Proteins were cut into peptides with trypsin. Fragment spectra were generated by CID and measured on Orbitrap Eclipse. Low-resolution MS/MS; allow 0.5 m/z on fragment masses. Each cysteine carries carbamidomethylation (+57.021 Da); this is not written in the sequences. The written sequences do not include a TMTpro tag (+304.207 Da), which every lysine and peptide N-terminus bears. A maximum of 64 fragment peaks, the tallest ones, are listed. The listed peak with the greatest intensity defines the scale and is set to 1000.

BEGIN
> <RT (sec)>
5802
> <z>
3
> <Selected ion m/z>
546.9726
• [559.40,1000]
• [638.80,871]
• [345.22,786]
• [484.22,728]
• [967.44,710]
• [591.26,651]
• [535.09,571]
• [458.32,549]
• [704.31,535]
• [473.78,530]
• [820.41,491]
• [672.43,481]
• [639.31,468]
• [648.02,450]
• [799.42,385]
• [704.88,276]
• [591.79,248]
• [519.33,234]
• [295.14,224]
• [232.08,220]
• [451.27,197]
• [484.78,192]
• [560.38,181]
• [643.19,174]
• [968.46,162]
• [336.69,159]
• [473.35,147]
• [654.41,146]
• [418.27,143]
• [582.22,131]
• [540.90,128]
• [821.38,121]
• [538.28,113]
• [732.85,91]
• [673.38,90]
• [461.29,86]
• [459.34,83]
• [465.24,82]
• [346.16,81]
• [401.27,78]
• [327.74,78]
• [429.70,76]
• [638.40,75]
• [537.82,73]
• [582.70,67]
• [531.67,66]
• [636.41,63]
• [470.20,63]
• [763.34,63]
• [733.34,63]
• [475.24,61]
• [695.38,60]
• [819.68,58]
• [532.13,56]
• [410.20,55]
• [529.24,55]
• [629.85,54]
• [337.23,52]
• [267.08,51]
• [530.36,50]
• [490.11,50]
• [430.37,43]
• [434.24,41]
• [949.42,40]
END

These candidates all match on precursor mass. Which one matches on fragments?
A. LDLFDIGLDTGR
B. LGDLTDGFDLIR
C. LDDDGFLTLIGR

C; LDDDGFLTLIGR.

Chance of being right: 0.99
Peak identities:
- y2, 232.08
- y6-H2O 2+, 327.74
- y6 2+, 336.69
- y3, 345.22
- y7-H2O 2+, 401.27
- y7 2+, 410.20
- b1, 418.27
- y4, 458.32
- y4 M+1, 459.34
- b6-H2O 2+, 475.24
- b6 2+, 484.22
- b7 2+, 540.90
- y5, 559.40
- y5 M+1, 560.38
- b8 2+, 591.26
- b9-H2O 2+, 638.80
- b9 2+, 648.02
- y6-H2O, 654.41
- y6, 672.43
- y6 M+1, 673.38
- b10-H2O 2+, 695.38
- b10 2+, 704.31
- b11 2+, 732.85
- b4, 763.34
- b5, 820.41
- b5 M+1, 821.38
- b6-H2O, 949.42
- b6, 967.44
- b6 M+1, 968.46